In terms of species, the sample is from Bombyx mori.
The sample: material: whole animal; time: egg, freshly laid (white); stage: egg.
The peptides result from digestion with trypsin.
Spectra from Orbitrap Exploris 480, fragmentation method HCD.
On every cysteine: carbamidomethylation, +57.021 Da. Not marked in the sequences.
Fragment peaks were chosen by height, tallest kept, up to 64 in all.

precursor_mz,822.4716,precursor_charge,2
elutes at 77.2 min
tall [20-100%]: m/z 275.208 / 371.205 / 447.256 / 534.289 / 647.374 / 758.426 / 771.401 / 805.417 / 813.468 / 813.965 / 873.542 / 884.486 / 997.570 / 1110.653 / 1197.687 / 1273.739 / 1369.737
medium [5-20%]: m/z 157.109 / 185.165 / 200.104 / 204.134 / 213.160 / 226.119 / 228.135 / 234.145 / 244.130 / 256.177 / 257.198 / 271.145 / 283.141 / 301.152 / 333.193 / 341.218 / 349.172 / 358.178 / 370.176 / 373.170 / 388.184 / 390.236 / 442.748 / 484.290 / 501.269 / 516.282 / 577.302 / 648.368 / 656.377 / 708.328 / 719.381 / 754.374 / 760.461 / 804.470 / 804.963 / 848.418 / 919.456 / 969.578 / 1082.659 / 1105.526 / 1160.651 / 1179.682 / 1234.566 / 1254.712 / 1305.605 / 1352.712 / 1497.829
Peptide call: RVDITADIILSGDKK (confidence 0.99)
Theoretical neutral mass: 1642.9254 Da; Precursor mass error: +2.0 ppm; Bond coverage: 12 of 14; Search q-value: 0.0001; Order taken from the database: R1-V2, T5-A6
Labelled peaks:
mz,ion
275.208,y2
390.236,y3
447.256,y4
534.289,y5
647.374,y6
760.461,y7
873.542,y8
1160.651,y11
1273.739,y12
256.177,b2
371.205,b3
484.290,b4
656.377,b6
771.401,b7
884.486,b8
442.748,b8^2
997.570,b9
1110.653,b10
1197.687,b11
1254.712,b12
1369.737,b13
1497.829,b14
257.198,y2-H2O
516.282,y5-H2O
754.374,b7-NH3
1179.682,b11-H2O
1352.712,b13-NH3
969.578,a9
1082.659,a10
813.468,precursor-H2O^2
813.965,precursor-NH3^2
244.130,int(DK)
301.152,int(GDK)
373.170,int(LSGD)
388.184,int(SGDK)